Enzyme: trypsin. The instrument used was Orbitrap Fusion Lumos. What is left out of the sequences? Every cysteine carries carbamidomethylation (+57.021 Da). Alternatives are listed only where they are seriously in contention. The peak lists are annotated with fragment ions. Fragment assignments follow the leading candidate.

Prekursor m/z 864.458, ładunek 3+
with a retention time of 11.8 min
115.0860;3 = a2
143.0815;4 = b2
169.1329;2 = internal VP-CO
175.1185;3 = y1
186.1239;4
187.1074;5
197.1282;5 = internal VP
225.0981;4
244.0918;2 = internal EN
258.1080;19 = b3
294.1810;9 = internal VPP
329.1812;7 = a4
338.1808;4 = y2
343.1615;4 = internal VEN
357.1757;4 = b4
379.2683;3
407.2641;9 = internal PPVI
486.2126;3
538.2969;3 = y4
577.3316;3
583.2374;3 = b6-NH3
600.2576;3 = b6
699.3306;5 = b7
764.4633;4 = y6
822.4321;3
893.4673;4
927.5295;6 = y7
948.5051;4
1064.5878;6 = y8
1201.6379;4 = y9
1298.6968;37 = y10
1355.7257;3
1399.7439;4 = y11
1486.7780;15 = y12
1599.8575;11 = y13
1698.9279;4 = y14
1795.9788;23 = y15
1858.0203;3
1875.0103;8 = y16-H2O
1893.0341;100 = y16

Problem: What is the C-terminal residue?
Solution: Arginine, written R.

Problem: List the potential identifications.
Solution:
* AADVENVPPVISTPHHYLISIYR: 99%

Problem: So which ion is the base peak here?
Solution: What appears at m/z 1893.0341 is y16, namely the last 16 residues (PPVISTPHHYLISIYR), charge 1+.

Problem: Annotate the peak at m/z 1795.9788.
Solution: At m/z 1795.9788: y15, corresponding to the last 15 residues (PVISTPHHYLISIYR), charge 1+.

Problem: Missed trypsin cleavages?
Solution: None were missed.